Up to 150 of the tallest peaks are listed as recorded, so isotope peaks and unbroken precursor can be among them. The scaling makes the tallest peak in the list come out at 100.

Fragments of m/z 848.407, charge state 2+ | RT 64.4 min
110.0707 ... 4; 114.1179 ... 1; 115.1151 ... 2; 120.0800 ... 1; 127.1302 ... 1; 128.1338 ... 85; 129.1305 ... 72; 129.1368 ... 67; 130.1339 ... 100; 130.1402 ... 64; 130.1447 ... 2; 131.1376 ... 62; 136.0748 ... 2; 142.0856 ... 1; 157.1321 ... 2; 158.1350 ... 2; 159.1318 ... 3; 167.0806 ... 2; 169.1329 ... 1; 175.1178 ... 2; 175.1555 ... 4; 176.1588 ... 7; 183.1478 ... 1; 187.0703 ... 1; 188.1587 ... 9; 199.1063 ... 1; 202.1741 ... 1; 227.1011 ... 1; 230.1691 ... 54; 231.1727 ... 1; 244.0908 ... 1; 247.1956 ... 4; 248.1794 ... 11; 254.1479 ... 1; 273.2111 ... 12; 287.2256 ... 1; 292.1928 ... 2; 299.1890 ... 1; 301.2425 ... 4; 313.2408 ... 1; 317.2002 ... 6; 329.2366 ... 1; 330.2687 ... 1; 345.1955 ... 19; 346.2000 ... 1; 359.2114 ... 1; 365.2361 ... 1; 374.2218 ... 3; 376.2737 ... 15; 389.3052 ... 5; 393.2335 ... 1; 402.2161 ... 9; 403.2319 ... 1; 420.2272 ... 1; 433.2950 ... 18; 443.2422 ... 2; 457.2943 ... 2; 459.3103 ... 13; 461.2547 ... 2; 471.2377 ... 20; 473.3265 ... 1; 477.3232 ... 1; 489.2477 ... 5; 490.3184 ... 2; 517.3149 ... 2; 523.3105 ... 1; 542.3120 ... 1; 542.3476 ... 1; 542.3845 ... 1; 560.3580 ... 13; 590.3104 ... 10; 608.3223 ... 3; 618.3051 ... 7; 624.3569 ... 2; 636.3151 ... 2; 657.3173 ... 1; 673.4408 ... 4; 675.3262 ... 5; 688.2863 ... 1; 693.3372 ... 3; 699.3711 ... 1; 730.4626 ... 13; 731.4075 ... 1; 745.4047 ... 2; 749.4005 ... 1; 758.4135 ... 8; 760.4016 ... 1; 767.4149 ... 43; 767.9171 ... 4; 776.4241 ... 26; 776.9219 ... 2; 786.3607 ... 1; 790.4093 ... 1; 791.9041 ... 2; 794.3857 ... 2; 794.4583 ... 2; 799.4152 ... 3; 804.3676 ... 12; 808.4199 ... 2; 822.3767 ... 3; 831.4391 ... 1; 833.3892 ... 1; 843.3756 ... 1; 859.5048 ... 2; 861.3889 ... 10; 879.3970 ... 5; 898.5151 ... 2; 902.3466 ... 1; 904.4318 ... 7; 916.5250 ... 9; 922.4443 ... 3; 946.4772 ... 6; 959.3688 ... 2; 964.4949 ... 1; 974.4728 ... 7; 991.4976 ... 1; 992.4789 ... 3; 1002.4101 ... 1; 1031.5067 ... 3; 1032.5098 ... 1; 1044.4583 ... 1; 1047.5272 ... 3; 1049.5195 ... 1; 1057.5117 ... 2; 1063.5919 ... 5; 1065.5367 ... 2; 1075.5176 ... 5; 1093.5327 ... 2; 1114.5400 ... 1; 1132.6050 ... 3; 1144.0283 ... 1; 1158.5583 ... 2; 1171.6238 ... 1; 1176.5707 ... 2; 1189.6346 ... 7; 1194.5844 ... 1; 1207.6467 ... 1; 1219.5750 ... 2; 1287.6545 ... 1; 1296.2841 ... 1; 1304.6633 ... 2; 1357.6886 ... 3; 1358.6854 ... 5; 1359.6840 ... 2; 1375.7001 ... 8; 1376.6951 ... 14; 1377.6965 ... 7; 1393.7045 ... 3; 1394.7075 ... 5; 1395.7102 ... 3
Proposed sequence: [TMT6plex]-DGS[Phospho]FGEGLTM[Oxidation]K[TMT6plex], 0.60 / [TMT6plex]-DGSFGEGLT[Phospho]M[Oxidation]K[TMT6plex], 0.35
Protein: Tetratricopeptide repeat protein 7A (TTC7A, Q9ULT0)
Position in protein: 645-655
Species: Homo sapiens
Observed mass: 1694.799 Da
Fragment assignments (first sequence): 376.2737: y1; 523.3105: y2; 624.3569: y3; 794.4583: y5; 345.1955: b1; 402.2161: b2; 902.3466: b6; 959.3688: b7; 459.3103: y2-CH4SO; 560.3580: y3-CH4SO; 673.4408: y4-CH4SO; 730.4626: y5-CH4SO; 859.5048: y6-CH4SO; 916.5250: y7-CH4SO; 1063.5919: y8-CH4SO; 471.2377: b3-H3PO4; 618.3051: b4-H3PO4; 675.3262: b5-H3PO4; 804.3676: b6-H3PO4; 861.3889: b7-H3PO4; 974.4728: b8-H3PO4; 1075.5176: b9-H3PO4; 317.2002: a1; 374.2218: a2; 799.4152: precursor-H3PO4 2+; 244.0908: internal-GEG; 120.0800: immonium F; 230.1691: whole tag; 127.1302: tag reporter; 128.1338: tag reporter; 129.1305: tag reporter; 129.1368: tag reporter; 130.1339: tag reporter; 130.1402: tag reporter; 130.1447: tag reporter; 131.1376: tag reporter; 231.1727: whole tag iso1; 346.2000: b1 iso1

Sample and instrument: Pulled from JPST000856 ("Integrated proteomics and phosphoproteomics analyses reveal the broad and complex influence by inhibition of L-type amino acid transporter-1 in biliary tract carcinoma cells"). The material is from Homo sapiens. Recorded for this sample: strain: KKU-213; material: biliary tract cancer cells; extract: IMAC phosphopeptide enrichment. Enzymatic digestion was performed using trypsin. Data were collected on Q Exactive.